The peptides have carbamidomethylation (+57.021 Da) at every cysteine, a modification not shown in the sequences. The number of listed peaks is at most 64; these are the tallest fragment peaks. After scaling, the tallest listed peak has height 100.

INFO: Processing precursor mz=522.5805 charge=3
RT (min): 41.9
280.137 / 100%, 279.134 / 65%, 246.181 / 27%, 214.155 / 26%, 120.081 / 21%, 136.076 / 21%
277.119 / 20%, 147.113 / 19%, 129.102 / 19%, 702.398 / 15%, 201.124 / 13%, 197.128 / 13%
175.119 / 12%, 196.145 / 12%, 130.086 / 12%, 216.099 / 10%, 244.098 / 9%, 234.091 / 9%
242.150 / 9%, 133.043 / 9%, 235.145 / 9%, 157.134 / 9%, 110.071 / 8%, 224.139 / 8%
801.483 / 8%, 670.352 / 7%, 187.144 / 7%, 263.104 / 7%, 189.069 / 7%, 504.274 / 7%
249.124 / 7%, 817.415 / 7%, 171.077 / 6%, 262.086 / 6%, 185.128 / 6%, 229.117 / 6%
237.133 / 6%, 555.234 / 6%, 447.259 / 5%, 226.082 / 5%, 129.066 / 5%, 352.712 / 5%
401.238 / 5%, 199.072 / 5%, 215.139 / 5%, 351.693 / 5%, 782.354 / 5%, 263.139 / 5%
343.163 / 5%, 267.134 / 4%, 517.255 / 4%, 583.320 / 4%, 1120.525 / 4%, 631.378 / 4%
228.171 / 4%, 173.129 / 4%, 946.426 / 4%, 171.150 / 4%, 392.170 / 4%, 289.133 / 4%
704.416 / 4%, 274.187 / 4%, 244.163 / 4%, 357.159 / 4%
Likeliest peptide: CTLASSEFSHEAVK (0.99)
PTMs: only the fixed ones | Formula: C66H104N18O24S | Error: +0.3 ppm | Observed mass: 1564.720 Da | Order not fixed by the main ion series: C1-T2, L3-A4, S6-E7, H10-A12
Ion assignments: 110.071 (imm(H)); 120.081 (imm(F)); 129.102 (y1-18); 130.086 (y1-17); 133.043 (a1); 147.113 (y1); 228.171 (y2-18); 234.091 (a2); 246.181 (y2); 262.086 (b2); 357.159 (b3-18); 517.255 (y9^2+); 583.320 (y5); 670.352 (y6); 817.415 (y7); 1120.525 (y10)

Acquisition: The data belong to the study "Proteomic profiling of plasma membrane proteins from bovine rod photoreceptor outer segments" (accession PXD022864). Species listed for the study: Bos taurus and Mus musculus. Proteomic profiling of photoreceptor outer segment plasma membrane proteins using label-free quantitation. These runs are mouse retina serial sections (protein distribution across retinal layers) and mouse rod outer segment absolute quantification runs. Digested with trypsin. The instrument was Q Exactive HF, and the fragmentation method was HCD.